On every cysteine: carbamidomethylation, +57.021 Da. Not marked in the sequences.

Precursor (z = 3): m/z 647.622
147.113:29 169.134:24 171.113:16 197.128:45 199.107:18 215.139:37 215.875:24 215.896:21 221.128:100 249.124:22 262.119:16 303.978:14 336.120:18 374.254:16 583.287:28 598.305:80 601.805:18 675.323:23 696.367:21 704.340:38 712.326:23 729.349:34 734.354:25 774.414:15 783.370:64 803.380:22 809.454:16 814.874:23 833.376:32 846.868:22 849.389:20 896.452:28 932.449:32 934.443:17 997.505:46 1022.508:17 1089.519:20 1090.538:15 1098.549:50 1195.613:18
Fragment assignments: y1+ 147.11 | a2+ 221.13 | b2+ 249.12 | y5+ 704.34 | y13-CH4SO++ 814.87 | y6+ 833.38 | y13++ 846.87 | y7+ 932.45
Matches:
- TFTDHM[Oxidation]LM[Oxidation]VEWNQEK	strong
Calculated monoisotopic mass: 1939.8444 Da | Bonds covered: 5 of 14 | Neutral mass: 1939.844 Da | Residues whose order the peaks leave open: T1-F2, T3-M8, W11-E14
Likely interfering peptide: VPTTLAEYCIK/2 at m/z 647.84, with b2+ 197.13 | y4+ 583.29 | y6+ 783.37 | y7+ 896.45 | y8+ 997.51 | y9+ 1098.55

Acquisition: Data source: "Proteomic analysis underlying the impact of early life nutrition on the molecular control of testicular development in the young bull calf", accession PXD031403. Source species: Bos taurus. Sample conditions: material: testes parenchyma. Enzyme used for proteolysis: trypsin. Setup: Q Exactive, HCD.